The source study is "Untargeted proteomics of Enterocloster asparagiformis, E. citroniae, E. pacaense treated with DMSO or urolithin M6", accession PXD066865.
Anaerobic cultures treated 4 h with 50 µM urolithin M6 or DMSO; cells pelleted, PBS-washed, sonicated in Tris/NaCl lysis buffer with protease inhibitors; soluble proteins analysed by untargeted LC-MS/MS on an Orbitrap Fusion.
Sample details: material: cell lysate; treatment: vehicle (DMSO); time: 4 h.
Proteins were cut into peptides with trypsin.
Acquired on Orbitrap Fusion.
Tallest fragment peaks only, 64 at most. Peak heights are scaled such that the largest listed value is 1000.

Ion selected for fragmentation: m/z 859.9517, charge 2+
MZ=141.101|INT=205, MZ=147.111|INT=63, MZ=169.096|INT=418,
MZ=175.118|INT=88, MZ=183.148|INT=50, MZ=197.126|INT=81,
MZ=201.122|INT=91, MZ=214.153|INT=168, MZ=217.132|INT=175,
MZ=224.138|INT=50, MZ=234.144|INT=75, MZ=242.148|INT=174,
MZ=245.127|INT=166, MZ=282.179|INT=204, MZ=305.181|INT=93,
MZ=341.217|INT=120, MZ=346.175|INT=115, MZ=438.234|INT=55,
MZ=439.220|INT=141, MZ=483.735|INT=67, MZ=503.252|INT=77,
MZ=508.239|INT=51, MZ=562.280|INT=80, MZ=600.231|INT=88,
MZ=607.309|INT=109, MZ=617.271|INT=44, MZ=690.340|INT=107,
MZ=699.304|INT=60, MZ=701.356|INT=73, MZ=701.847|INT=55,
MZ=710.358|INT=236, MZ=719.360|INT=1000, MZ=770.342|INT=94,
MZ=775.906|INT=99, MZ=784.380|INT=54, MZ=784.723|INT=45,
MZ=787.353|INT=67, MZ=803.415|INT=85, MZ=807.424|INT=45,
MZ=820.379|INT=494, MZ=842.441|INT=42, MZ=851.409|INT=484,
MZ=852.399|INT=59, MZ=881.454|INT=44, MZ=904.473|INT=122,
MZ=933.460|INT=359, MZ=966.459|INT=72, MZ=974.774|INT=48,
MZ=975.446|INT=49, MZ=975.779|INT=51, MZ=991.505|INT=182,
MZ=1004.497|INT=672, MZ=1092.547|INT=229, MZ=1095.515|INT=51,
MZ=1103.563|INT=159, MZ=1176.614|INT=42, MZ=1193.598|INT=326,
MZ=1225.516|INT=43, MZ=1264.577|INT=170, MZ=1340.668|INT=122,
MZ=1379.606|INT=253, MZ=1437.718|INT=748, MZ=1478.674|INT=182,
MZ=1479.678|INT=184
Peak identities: y_1+ +K 147.111, y_2+ +S 234.144, y_3+ +A 305.181, y_5+ +QE 562.280, y_6+ +Q 690.340, y_7+ +L 803.415, y_8+ +T 904.473, y_9+ +S 991.505, y_10+ +T 1092.547, y_11+ +T 1193.598, y_12+ +F 1340.668, y_13+ +P 1437.718, y_13++ 719.360, y_14++ +I 775.906, b_2+ +AP 169.096, b_3+ +I 282.179, y_13-H2O++ 710.358, a_2+ 141.101, int(LQ-CO) 214.153, int(PF-CO) 217.132, int(LQ) 242.148, int(PF) 245.127, int(PFT) 346.175
Matches:
1. APIPFTTSTLQQEASK, probability 99%
Explained intensity: 51% | Bonds covered: 13 of 15